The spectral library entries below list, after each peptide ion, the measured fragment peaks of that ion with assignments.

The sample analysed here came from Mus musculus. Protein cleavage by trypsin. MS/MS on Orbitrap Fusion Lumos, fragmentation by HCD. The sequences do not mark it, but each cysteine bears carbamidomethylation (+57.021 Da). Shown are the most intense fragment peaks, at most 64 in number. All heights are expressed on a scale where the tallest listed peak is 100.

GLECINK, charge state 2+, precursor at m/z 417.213
(120.08 : 7); (127.09 : 3);
(129.07 : 4); (129.10 : 20) = y1-H2O;
(130.09 : 4) = y1-NH3; (133.04 : 2) = immonium C(cam);
(143.12 : 100) = a2; (143.13 : 2);
(143.14 : 2); (147.08 : 3);
(147.11 : 9) = y1; (158.09 : 7);
(171.11 : 19) = b2; (173.50 : 3);
(175.12 : 18); (197.13 : 2);
(199.07 : 2); (209.09 : 3);
(215.14 : 6); (217.14 : 5);
(226.12 : 11); (228.13 : 2) = internal IN;
(233.16 : 6); (243.14 : 3);
(244.07 : 4); (244.13 : 9) = y2-NH3;
(244.16 : 2); (246.13 : 8) = internal CI-CO;
(258.16 : 1); (261.16 : 34) = y2;
(262.08 : 1) = internal EC-CO; (271.18 : 1);
(272.07 : 16) = internal EC-H2O; (274.12 : 4) = internal CI;
(288.20 : 23); (290.08 : 16) = internal EC;
(294.14 : 3); (300.15 : 1) = b3;
(312.15 : 4); (339.20 : 2);
(357.16 : 4); (357.21 : 2) = y3-NH3;
(374.24 : 11) = y3; (382.21 : 5);
(385.15 : 5) = internal LEC-H2O; (388.17 : 2) = internal CIN;
(389.15 : 2); (399.23 : 10);
(400.22 : 5); (403.16 : 3) = internal LEC;
(445.25 : 3); (454.18 : 2);
(517.25 : 2) = y4-NH3; (534.27 : 18) = y4;
(548.30 : 3); (556.29 : 2);
(574.30 : 11); (589.33 : 3);
(628.28 : 2); (645.30 : 14) = y5-H2O;
(663.31 : 35) = y5; (687.38 : 2);
(702.41 : 1); (734.39 : 1)
Match probability: 99%

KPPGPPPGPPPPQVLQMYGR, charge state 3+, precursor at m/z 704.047
(120.08 : 38); (129.10 : 23);
(147.11 : 25); (159.09 : 37);
(171.11 : 29); (171.15 : 15);
(173.49 : 63); (175.12 : 18) = y1;
(177.10 : 19); (199.14 : 13);
(219.11 : 18); (226.15 : 15) = b2;
(228.13 : 30); (233.13 : 70);
(260.20 : 25); (261.13 : 34);
(318.18 : 15); (325.19 : 14) = internal PQV;
(345.23 : 13); (347.21 : 22);
(349.19 : 16) = internal PPGP; (364.70 : 13) = b8(2+);
(389.19 : 35); (413.23 : 25) = b9(2+);
(432.26 : 40); (461.76 : 27) = b10(2+);
(501.27 : 23); (510.29 : 13) = b11(2+);
(526.24 : 18) = y4; (527.36 : 64);
(531.33 : 25); (564.83 : 15);
(594.81 : 28) = y10(2+); (600.31 : 27);
(635.87 : 12); (643.35 : 21) = y11(2+);
(644.41 : 40); (654.30 : 18) = y5;
(672.39 : 13); (673.84 : 12);
(691.87 : 18) = y12(2+); (716.35 : 12);
(728.41 : 59) = b8; (731.33 : 23);
(743.48 : 20); (767.39 : 28) = y6;
(813.41 : 82); (824.38 : 36);
(825.47 : 12) = b9; (830.51 : 32);
(866.45 : 21) = y7; (867.90 : 43);
(868.89 : 12); (917.54 : 64);
(941.92 : 14); (998.45 : 29);
(1018.59 : 100); (1091.56 : 49) = y9;
(1129.62 : 19); (1146.65 : 72);
(1188.62 : 49) = y10; (1189.61 : 20);
(1209.55 : 14); (1285.67 : 15) = y11
Match probability: 99%